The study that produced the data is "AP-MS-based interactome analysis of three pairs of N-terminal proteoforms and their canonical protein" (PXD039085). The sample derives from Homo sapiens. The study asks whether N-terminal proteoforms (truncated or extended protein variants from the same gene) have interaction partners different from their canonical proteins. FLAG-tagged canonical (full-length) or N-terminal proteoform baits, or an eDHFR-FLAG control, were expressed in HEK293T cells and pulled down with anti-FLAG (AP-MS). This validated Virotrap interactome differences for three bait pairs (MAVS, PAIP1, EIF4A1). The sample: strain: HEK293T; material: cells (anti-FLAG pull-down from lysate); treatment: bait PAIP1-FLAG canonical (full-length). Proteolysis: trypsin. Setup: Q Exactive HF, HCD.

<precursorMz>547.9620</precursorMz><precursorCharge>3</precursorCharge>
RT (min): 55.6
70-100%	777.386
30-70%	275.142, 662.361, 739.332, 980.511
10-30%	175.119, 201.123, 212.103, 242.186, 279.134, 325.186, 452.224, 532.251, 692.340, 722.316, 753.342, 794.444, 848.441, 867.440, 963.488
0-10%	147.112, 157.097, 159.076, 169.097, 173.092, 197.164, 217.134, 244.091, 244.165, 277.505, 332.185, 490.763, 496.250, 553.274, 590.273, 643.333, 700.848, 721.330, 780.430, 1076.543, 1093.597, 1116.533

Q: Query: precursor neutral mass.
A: 1640.864 Da, the result of (m/z minus 1.00728) times 3.

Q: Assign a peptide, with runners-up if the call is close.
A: LKPNLGNGADLPNYR (near certain, 99%)

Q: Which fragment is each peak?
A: y1 = 175.119, y3 = 452.224, y4++ = 275.142, y5 = 662.361, y6 = 777.386, y13++ = 700.848, b2 = 242.186, b8 = 794.444, b10 = 980.511, b10++ = 490.763, b11 = 1093.597, y4-NH3 = 532.251, y13-NH3++ = 692.340, b10-NH3 = 963.488, int PN = 212.103, int GAD = 244.091, int PNL = 325.186, int PNLGN = 496.250, int PNLGNG = 553.274

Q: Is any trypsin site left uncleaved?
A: Zero missed sites.

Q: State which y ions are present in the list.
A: y1, y3, y4, y5, y6 and y13.